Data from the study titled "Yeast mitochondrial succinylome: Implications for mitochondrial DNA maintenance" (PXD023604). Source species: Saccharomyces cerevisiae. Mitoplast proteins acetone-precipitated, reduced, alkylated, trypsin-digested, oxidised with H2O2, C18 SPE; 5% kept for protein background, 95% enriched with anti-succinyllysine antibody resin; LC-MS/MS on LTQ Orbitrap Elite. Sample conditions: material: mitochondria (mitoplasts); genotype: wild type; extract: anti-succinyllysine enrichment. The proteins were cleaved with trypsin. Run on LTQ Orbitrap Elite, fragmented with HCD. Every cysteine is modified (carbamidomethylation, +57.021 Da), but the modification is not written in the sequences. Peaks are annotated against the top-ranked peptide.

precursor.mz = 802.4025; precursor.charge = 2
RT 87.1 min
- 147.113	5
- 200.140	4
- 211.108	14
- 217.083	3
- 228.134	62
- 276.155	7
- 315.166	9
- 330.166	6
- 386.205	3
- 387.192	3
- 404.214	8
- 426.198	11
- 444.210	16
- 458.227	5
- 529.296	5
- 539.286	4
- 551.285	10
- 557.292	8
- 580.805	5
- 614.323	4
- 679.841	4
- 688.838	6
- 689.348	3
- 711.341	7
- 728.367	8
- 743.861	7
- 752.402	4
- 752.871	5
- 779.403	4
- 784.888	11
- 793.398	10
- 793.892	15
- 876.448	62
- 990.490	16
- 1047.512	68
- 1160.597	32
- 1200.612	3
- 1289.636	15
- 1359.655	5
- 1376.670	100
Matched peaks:
147.11 y1 +K
276.16 y2 +E
404.21 y3 +Q
551.29 y4 +F
779.40 y5 +K[Succinyl]
876.45 y6 +P
990.49 y7 +N
1047.51 y8 +G
1160.60 y9 +L
580.81 y9 2+
1289.64 y10 +E
1376.67 y11 +S
688.84 y11 2+
752.87 y12 2+ +Q
228.13 b2 +VQ
315.17 b3 +S
444.21 b4 +E
557.29 b5 +L
614.32 b6 +G
728.37 b7 +N
386.21 y3-H2O
387.19 y3-NH3
1359.66 y11-NH3
679.84 y11-H2O 2+
743.86 y12-H2O 2+
211.11 b2-NH3
426.20 b4-H2O
539.29 b5-H2O
711.34 b7-NH3
200.14 a2
529.30 a5
793.40 p-H2O 2+
793.89 p-NH3 2+
217.08 internal SE
330.17 internal SEL
458.23 internal QSEL
Call: VQSELGNPK[Succinyl]FQEK
Estimated probability: 0.99
Other possibilities: none close
Modified residues: succinylation on K9 | Molecular formula: C70H110N18O25 | Monoisotopic mass: 1602.7890 Da | Mass error: +0.9 ppm | Intensity explained: 96% | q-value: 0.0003 | Protein: ATP synthase subunit 4, mitochondrial (ATP4, P05626) | Position in protein: 215-227 | Species: Saccharomyces cerevisiae | Order not fixed by the main ion series: none